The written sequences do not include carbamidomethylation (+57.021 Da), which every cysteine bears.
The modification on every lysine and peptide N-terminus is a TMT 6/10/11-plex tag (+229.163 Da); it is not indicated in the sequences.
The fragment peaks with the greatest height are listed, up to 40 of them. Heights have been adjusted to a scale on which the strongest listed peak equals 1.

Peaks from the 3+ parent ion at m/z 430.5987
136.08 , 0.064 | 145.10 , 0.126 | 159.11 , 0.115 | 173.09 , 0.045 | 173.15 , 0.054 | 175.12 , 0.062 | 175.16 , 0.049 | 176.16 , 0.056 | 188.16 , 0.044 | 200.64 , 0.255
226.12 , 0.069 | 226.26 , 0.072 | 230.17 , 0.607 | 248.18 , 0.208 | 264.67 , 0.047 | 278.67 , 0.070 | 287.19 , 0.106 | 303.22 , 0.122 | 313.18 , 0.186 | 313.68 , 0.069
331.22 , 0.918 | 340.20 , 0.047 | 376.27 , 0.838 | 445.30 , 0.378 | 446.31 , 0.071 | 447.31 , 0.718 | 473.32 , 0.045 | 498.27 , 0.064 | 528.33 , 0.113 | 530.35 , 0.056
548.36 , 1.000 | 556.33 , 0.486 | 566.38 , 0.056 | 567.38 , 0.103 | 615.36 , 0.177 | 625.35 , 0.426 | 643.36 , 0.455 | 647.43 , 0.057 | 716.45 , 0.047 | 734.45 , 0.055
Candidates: {"TPQSVTAK": "99%"}
Molecular formula: C51[13C]8H102N12[15N]2O17; Theoretical neutral mass: 1288.7756 Da; Backbone bonds with an ion: 6 of 7; Protein match: Protein LYRIC (MTDH, Q86UE4); Taxon: Homo sapiens; Observed mass: 1288.774 Da; Stretches of unproven order: P2-Q3
Fragment ions: 548.36 y3, 331.22 b1, 376.27 y1, 447.31 y2, 230.17 intact tag, 556.33 b3, 643.36 b4, 625.35 b4-H2O, 615.36 a4, 145.10 int(TA-CO), 303.22 a1, 528.33 a3, 226.12 int(PQ), 647.43 y4, 530.35 y3-H2O, 734.45 y5, 716.45 y5-H2O, 173.09 int(TA)

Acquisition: The biological material was derived from Homo sapiens. Sample details: strain: SaOS-2; material: osteosarcoma cells; tmt mix: MST4 overexpression and empty vector control, three replicates each. For digestion, trypsin was used. For these measurements the instrument was Orbitrap Fusion and fragmentation was done by HCD.